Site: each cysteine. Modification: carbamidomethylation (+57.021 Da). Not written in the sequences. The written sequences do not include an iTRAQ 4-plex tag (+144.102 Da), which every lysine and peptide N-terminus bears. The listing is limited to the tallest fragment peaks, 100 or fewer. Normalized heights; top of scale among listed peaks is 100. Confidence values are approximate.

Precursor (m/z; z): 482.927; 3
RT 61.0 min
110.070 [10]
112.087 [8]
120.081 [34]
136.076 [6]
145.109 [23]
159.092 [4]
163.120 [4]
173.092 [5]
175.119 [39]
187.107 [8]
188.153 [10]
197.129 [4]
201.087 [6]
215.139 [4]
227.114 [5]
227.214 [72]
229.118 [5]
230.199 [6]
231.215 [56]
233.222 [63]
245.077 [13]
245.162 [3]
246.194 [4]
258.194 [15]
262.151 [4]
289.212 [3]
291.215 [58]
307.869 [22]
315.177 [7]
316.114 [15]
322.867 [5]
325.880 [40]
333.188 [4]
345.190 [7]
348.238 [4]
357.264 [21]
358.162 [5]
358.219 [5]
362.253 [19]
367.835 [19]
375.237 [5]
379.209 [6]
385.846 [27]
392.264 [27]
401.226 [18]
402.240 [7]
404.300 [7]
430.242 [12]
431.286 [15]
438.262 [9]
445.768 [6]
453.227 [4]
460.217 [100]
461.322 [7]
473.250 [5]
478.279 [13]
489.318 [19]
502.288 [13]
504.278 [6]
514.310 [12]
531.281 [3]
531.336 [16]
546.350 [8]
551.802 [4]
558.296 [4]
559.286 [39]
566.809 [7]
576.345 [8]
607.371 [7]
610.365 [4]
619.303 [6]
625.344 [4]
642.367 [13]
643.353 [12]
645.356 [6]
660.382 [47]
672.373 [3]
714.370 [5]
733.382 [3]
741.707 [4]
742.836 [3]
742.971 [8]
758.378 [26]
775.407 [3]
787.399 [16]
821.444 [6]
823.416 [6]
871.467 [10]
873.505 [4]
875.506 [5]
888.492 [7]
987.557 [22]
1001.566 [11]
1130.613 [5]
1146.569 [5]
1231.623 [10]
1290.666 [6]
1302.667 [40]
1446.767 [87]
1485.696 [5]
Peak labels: 175.119 (y1 +R), 531.336 (y4 +LSR), 660.382 (y5 +E), 775.407 (y6 +D), 888.492 (y7 +L), 987.557 (y8 +V), 551.802 (y9^2 +D), 1231.623 (y10 +E), 345.190 (b2 +AE), 460.217 (b3 +D), 559.286 (b4 +V), 672.373 (b5 +L), 787.399 (b6 +D), 401.226 (y3-NH3), 514.310 (y4-NH3), 642.367 (y5-H2O), 643.353 (y5-NH3), 758.378 (y6-NH3), 871.467 (y7-NH3), 188.153 (a1), 1446.767 (prec), 358.162 (internal-LDE), 112.087 (Imm-R-NH3), 145.109 (intact tag)
Possible identities:
1. AEDVLDELSRR | near certain
Modifications: only the fixed ones
Calculated mass: 1445.7596 Da
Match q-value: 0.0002
From protein: Phosphoribosyl-ATP pyrophosphatase (hisE, Q5FA47)

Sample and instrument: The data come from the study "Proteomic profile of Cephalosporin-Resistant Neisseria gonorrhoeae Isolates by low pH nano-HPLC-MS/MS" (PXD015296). Sample organism: Neisseria gonorrhoeae. Experimental condition: material: cells; medium: GC agar; time: 20 h growth; extract: whole-cell lysate, tryptic peptides; itraq channels: reference strain ATCC 49226 (114) and three cephalosporin-resistant clinical isolates (115, 116, 117). Peptides were produced with trypsin as the protease. Which instrument? Q Exactive.